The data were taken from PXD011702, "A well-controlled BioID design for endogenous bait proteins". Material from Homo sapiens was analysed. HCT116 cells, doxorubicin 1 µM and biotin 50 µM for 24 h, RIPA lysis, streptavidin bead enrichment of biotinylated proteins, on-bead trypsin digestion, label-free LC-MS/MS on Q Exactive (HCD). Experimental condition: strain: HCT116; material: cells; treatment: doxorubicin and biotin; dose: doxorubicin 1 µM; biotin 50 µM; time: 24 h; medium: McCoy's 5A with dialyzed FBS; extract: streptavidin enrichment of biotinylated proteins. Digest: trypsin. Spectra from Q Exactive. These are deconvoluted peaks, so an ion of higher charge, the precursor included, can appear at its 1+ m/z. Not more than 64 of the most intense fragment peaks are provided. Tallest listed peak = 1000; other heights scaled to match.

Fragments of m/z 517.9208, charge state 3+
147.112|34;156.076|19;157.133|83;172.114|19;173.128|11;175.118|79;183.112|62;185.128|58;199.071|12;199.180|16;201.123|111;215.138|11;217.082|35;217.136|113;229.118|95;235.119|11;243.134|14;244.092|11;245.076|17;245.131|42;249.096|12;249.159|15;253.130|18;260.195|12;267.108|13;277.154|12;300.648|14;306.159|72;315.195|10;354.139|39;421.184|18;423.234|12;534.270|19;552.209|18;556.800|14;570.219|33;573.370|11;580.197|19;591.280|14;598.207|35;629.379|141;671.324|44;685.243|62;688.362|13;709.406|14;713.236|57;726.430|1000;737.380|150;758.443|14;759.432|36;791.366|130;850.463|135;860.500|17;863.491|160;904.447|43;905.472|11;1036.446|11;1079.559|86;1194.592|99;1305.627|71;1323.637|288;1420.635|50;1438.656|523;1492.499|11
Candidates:
1. LDEDSEHPPMILR (99%)
PTMs: none
Calculated mass: 1550.7399 Da
Share of listed intensity explained: 68%
Bond coverage: 8 of 12
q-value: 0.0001
Protein match: WD repeat domain phosphoinositide-interacting protein 2 (WIPI2, Q9Y4P8)
Protein's organism: Homo sapiens
Observed mass: 1550.741 Da
Peak labels: y_1 (175.118), int. SE-H2O (199.071), a_2 (201.123), int. SE (217.082), int. MI-CO (217.136), b_2 (229.118), int. HP (235.119), int. DE (245.076), int. MI (245.131), int. EH-H2O (249.096), int. EH (267.108), y_5(2+) (315.195), int. SEH (354.139), y_5 (629.379), y_6-NH3 (709.406), y_6 (726.430), y_7 (863.491), y_9 (1079.559), y_10 (1194.592), y_11-H2O (1305.627), y_11 (1323.637), y_12-H2O (1420.635), y_12 (1438.656)